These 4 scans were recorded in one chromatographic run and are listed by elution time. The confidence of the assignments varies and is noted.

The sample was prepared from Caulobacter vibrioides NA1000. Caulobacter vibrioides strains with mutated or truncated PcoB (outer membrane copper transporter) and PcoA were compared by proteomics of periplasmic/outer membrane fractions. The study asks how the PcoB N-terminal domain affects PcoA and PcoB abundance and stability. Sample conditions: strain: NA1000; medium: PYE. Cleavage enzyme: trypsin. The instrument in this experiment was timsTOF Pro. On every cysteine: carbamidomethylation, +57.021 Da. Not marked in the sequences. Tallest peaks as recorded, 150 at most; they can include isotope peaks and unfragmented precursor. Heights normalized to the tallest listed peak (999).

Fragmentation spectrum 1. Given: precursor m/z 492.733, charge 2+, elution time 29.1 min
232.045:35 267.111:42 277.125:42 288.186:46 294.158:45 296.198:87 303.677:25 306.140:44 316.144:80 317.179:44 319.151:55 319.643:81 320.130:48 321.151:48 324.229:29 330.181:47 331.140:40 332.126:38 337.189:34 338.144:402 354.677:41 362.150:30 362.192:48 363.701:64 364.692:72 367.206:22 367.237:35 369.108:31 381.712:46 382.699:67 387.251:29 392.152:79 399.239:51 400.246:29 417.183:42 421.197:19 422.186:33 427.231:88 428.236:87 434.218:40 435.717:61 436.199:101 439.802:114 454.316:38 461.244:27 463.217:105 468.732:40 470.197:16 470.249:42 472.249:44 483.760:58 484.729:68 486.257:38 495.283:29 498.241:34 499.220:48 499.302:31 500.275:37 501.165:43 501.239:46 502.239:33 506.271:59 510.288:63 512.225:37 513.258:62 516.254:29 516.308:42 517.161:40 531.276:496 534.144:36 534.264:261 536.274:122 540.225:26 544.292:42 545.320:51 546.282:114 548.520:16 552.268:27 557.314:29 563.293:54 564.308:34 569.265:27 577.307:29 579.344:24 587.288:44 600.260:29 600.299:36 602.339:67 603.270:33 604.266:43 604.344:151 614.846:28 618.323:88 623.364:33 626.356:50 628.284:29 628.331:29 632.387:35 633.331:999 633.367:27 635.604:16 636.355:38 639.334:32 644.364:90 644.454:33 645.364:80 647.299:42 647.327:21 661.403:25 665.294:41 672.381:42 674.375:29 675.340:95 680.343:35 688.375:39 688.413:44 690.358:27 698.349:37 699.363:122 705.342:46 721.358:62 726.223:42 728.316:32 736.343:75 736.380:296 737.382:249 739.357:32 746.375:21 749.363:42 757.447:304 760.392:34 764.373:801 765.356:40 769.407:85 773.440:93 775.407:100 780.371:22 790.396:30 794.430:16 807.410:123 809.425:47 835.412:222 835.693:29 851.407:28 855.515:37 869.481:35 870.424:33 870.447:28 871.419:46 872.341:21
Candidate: AEHPVVMAM
Est. probability: 0.90
Modifications: none
Elemental formula: C42H69N11O12S2
Bond coverage: 5 of 8
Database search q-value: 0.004
Residues the ladder does not order: A1-H3, P4-V5
Marked peaks: b6 (633.33), b7 (764.37), b3 (338.14), a7 (736.38), b5 (534.26), a7 isotope (737.38), b8 (835.41), a8 (807.41), internal PVV (296.20), a5 (506.27), b3-18 (320.13), internal VVM (330.18), b4-18 (417.18), b5-18 (516.25), y6 (647.33)

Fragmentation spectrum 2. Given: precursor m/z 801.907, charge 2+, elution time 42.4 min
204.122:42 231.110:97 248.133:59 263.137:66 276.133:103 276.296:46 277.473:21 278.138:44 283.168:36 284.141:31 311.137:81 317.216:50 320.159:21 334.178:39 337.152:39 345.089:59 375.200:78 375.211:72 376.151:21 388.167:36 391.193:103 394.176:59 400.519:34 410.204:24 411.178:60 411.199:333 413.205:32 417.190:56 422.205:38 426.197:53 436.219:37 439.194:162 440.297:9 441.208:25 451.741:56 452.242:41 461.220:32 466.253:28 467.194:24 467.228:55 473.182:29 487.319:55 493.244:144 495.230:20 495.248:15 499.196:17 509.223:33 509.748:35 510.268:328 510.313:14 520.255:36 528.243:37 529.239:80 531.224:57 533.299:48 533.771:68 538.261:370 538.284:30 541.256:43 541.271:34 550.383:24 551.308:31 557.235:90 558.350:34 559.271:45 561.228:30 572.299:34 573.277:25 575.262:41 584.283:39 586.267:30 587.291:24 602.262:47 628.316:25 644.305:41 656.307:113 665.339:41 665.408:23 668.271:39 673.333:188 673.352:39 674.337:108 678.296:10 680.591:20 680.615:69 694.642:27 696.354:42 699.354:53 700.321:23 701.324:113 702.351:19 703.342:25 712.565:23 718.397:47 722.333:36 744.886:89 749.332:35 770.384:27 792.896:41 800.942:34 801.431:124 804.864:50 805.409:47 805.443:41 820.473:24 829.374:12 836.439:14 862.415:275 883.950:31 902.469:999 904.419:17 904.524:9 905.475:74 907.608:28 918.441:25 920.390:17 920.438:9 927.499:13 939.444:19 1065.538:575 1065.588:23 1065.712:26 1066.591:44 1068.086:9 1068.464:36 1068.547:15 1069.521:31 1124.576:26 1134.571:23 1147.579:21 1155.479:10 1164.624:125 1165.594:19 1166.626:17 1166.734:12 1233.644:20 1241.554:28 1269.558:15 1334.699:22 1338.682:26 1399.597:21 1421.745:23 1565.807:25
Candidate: GAFYVYPSCAGLIGK
Est. probability: 0.99
Modifications: only the fixed ones
Elemental formula: C75H111N17O20S
Bond coverage: 9 of 14
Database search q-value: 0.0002
Residues the ladder does not order: G1-F3, G11-L12, I13-K15
Marked peaks: y9 (902.47), y10 (1065.54), b5 (538.26), a4 (411.20), a5 (510.27), a6 (673.33), b4 (439.19), y11 (1164.62), b6 (701.32), a6 isotope (674.34), b3 (276.13), a3 (248.13), y9^2+ (451.74), y5 (487.32), internal YVY (426.20), y3 (317.22), y7 (718.40), y8 (805.41), precursor-18^2+ (792.90), y9^2+ isotope (452.24), b5-18 (520.26), y6 (558.35), internal FYV (410.20), y11-17 (1147.58), b11-18 (1155.48)

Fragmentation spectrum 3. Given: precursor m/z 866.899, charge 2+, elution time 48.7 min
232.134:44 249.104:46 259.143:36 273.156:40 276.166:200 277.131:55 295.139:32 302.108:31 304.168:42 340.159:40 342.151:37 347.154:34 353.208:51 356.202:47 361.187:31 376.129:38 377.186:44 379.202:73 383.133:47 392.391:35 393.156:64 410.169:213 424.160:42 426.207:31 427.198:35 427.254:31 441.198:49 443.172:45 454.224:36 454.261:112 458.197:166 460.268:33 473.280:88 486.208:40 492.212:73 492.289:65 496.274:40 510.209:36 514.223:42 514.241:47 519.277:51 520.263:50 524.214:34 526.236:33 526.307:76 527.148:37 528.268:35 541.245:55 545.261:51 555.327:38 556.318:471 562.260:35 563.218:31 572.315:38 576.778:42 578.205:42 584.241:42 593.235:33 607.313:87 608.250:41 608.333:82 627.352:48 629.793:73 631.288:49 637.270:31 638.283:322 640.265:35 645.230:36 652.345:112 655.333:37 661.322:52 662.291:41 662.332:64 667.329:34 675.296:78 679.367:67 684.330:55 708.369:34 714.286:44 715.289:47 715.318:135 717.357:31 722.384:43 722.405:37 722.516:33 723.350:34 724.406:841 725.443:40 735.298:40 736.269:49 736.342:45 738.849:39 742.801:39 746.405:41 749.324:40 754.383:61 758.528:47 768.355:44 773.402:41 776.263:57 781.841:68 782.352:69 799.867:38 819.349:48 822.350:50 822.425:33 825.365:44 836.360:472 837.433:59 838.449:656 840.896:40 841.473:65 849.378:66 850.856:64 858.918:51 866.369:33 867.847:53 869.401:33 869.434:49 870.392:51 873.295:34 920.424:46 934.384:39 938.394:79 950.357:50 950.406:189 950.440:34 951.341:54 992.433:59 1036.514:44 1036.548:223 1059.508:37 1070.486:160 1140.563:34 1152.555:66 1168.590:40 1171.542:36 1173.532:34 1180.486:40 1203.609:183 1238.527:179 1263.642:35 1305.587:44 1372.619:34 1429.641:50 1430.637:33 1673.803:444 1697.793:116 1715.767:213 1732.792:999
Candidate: W[+3.9949]LGNSTSDNFDLFGR
Est. probability: 0.40
Other possibilities: other (confidence 0.60)
Marked peaks: precursor (1732.79), a2 (276.17), b4-17 (458.20), y9 (1070.49), y13^2+ (715.32), y5 (607.31), y3 (379.20), y11^2+ (629.79), y4 (492.29), y6 (754.38), y13 (1429.64), b2 (304.17), y10 (1171.54), b5 (562.26), y12 (1372.62), y13 isotope (1430.64), b3 (361.19), y7-17^2+ (426.21)

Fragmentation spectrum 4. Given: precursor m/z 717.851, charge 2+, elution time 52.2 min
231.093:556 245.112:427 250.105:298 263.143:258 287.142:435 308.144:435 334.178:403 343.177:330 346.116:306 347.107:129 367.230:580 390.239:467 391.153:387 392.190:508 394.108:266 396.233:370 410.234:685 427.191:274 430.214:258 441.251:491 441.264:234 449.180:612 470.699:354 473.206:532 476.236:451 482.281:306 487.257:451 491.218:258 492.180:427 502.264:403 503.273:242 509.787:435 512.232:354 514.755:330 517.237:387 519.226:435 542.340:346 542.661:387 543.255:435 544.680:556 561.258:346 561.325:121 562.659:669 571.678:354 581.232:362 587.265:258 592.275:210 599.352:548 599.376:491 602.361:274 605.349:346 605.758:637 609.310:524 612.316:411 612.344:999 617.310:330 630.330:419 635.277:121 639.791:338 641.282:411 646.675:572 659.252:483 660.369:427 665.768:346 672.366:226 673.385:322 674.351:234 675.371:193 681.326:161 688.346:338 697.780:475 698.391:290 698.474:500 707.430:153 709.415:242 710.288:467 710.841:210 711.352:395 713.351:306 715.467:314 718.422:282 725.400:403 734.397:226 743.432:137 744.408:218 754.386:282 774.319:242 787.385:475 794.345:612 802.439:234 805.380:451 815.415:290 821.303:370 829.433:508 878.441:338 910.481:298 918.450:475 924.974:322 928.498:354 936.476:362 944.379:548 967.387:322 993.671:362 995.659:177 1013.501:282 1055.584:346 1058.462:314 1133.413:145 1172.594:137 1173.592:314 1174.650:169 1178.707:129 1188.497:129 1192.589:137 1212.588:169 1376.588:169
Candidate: AMSVQLLGQFDPE
Est. probability: 0.45
Other possibilities: other (confidence 0.55)
Marked peaks: y8 (918.45), y7 (805.38), y2 (245.11), b6 (630.33), b6-18 (612.32), b7-18 (725.40), b5 (517.24), b9 (928.50), b9-18 (910.48), b11-18 (1172.59), y5 (635.28)